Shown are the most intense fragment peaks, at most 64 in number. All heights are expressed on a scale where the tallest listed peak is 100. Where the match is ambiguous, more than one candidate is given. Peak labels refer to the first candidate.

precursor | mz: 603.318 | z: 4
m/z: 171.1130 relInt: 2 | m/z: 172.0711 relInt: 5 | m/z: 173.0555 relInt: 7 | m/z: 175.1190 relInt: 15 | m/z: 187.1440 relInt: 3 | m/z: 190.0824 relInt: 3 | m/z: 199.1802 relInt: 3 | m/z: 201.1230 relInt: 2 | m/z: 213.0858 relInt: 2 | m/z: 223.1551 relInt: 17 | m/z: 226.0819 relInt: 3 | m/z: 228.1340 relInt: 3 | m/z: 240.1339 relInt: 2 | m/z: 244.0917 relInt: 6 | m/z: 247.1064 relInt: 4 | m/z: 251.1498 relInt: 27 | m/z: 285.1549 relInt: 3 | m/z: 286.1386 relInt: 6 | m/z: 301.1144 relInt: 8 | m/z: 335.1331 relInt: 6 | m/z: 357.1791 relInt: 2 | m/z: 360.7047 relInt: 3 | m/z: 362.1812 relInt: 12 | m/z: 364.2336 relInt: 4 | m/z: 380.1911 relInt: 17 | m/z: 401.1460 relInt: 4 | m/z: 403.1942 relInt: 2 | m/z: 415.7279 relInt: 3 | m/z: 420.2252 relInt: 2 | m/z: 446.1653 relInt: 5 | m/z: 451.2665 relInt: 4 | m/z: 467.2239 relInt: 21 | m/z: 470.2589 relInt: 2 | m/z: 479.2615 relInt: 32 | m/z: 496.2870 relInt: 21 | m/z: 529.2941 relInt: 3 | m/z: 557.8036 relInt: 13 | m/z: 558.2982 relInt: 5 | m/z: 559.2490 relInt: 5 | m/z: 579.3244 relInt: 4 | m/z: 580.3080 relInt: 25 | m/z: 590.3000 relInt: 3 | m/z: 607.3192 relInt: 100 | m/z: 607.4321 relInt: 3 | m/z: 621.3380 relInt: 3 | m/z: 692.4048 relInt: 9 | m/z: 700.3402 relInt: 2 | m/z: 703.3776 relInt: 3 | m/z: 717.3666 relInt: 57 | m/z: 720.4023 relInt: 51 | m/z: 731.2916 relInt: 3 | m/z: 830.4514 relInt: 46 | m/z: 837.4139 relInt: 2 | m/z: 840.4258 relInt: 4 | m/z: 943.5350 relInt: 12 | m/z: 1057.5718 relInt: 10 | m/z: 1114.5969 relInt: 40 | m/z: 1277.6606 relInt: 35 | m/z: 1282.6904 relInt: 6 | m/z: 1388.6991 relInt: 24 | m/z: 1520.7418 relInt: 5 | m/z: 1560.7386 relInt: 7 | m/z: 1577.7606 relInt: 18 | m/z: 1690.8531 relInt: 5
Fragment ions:
m/z 607.3192: b5
m/z 717.3666: y5
m/z 720.4023: b6
m/z 830.4514: y6
m/z 1114.5969: y9
m/z 1277.6606: y10
m/z 479.2615: b4
m/z 251.1498: b2
m/z 580.3080: y4
m/z 1388.6991: y11-NH3
m/z 467.2239: y3
m/z 1577.7606: y13
m/z 380.1911: b3
m/z 223.1551: a2
m/z 175.1190: y1
m/z 557.8036: y9²⁺
m/z 362.1812: b3-H2O
m/z 943.5350: y7
m/z 1057.5718: y8
m/z 692.4048: a6
m/z 301.1144: int GDQ
m/z 173.0555: int GD
m/z 1560.7386: y13-NH3
m/z 244.0917: int DQ
m/z 335.1331: int YGN
m/z 286.1386: int LGD
m/z 1520.7418: y12
m/z 1690.8531: y14
m/z 558.2982: b10-H2O²⁺
m/z 172.0711: int GN
m/z 364.2336: int ILH
m/z 451.2665: a4
m/z 579.3244: a5
m/z 360.7047: b6²⁺
m/z 285.1549: int GNI
m/z 228.1340: int VQ
m/z 415.7279: y6²⁺
m/z 529.2941: y8²⁺
m/z 700.3402: y5-NH3
m/z 171.1130: int LG
m/z 357.1791: int EVQ
m/z 470.2589: int IEVQ
m/z 837.4139: y14-NH3²⁺
m/z 240.1339: b4²⁺
Top candidate: HIEVQILGDQYGNILHLYER (99%)
Molecular formula: C109H168N30O32
Calculated mass: 2409.2441 Da
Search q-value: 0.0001
Source protein: Pyruvate carboxylase, mitochondrial (PC, P11498)
Residues: 244-263
Protein's organism: Homo sapiens
Observed mass: 2409.243 Da
Residues the ladder does not order: H1-I2, D9-Q10, Y18-E19

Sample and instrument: Source organism: Homo sapiens. The protein sample was treated with trypsin for digestion. Which instrument? Q Exactive HF. Multiply charged fragments may be listed at their singly charged m/z, since the data were charge-deconvoluted.